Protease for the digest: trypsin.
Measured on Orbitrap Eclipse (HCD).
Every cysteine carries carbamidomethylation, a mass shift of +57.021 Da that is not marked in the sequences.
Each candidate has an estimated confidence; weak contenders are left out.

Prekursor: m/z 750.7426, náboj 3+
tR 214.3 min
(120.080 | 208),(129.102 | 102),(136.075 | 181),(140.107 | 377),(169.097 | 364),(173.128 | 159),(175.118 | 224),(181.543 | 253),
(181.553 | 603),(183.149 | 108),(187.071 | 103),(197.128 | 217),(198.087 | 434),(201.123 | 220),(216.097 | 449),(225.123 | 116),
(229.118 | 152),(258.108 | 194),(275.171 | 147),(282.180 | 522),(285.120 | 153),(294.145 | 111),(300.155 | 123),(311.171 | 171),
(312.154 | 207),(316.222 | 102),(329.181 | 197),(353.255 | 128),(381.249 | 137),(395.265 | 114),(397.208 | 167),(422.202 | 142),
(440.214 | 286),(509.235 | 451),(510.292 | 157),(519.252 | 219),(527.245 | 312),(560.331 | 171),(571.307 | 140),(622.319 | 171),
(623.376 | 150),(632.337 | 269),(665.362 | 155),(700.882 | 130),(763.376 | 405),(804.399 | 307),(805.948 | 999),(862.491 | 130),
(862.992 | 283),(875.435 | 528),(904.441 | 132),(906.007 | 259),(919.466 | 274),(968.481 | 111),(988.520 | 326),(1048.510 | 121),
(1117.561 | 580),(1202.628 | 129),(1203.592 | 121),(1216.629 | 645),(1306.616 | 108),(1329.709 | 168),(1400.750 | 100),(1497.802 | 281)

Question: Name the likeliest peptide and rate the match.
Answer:
* [-17.0265]-QLSQSLLPAIVELAEDAKWR (firm, 99%)

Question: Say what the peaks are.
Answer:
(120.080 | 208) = ?,(129.102 | 102) = ?,(136.075 | 181) = ?,(140.107 | 377) = ?,(169.097 | 364) = internal PA,(173.128 | 159) = ?,(175.118 | 224) = y1,(181.543 | 253) = ?,
(181.553 | 603) = ?,(183.149 | 108) = ?,(187.071 | 103) = internal DA,(197.128 | 217) = a2,(198.087 | 434) = internal SQ-H2O,(201.123 | 220) = ?,(216.097 | 449) = internal SQ,(225.123 | 116) = b2,
(229.118 | 152) = internal VE,(258.108 | 194) = ?,(275.171 | 147) = ?,(282.180 | 522) = internal LPA,(285.120 | 153) = ?,(294.145 | 111) = b3-H2O,(300.155 | 123) = ?,(311.171 | 171) = internal LSQ-H2O,
(312.154 | 207) = b3,(316.222 | 102) = ?,(329.181 | 197) = internal LSQ,(353.255 | 128) = ?,(381.249 | 137) = internal PAIV,(395.265 | 114) = internal LLPA,(397.208 | 167) = ?,(422.202 | 142) = b4-H2O,
(440.214 | 286) = b4,(509.235 | 451) = b5-H2O,(510.292 | 157) = internal PAIVE,(519.252 | 219) = ?,(527.245 | 312) = b5,(560.331 | 171) = y4,(571.307 | 140) = ?,(622.319 | 171) = b6-H2O,
(623.376 | 150) = internal PAIVEL,(632.337 | 269) = ?,(665.362 | 155) = y11++,(700.882 | 130) = y12++,(763.376 | 405) = ?,(804.399 | 307) = y6,(805.948 | 999) = y14++,(862.491 | 130) = y15++,
(862.992 | 283) = ?,(875.435 | 528) = y7,(904.441 | 132) = ?,(906.007 | 259) = y16++,(919.466 | 274) = ?,(968.481 | 111) = ?,(988.520 | 326) = y8,(1048.510 | 121) = ?,
(1117.561 | 580) = y9,(1202.628 | 129) = ?,(1203.592 | 121) = ?,(1216.629 | 645) = y10,(1306.616 | 108) = ?,(1329.709 | 168) = y11,(1400.750 | 100) = y12,(1497.802 | 281) = y13
Likely also present: ISDGVVLFIDAAEGVMLNTER, 3+, precursor 750.39. Ions: b2 201.123, y4 519.252, b6 571.307, y5 632.337, y6 763.376, y8 919.466, y9 1048.510